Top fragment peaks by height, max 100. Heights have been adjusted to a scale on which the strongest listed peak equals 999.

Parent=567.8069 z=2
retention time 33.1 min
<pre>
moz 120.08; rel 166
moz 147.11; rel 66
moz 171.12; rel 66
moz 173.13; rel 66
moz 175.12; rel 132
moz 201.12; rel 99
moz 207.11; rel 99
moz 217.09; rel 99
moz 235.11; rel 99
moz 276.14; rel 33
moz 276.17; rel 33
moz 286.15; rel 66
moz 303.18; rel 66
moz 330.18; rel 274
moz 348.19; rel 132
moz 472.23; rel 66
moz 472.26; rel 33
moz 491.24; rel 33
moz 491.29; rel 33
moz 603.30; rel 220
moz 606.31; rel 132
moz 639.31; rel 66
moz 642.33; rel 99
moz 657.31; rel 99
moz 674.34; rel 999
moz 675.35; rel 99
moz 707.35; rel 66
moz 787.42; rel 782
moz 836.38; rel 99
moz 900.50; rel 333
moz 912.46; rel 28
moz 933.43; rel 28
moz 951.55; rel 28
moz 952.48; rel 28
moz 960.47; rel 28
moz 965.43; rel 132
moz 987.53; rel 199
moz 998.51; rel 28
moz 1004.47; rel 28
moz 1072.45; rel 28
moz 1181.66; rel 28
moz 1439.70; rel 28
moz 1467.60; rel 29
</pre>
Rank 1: FSLLANWQR, probability 99%
Modifications: none
Chemical formula: C53H79N15O13
Calculated mass: 1133.5982 Da
Mass error: +0.9 ppm
Share of listed intensity explained: 74%
Cleavages seen: 6 of 8
From protein: Ubiquitin-conjugating enzyme E2 variant 1D isoform X1 (LOC101512077, A0A1S2Y160)
Protein positions: 108-116
Organism: Cicer arietinum
Matched peaks: Imm-F (120.08), y1 (175.12), int SL (201.12), a2 (207.11), b2-18 (217.09), b2 (235.11), y2-17 (286.15), b3-18 (330.18), b3 (348.19), y3-17 (472.23), y4 (603.30), y5-17 (657.31), y5 (674.34), y6 (787.42), y7 (900.50), b8 (960.47), y8 (987.53)

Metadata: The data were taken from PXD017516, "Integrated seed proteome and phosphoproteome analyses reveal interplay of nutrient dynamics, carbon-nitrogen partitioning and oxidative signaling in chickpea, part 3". Sample organism: Cicer arietinum. Sample details: material: seed; extract: TiO2 phosphopeptide enrichment. Digestion enzyme: trypsin. Acquisition instrument: TripleTOF 6600.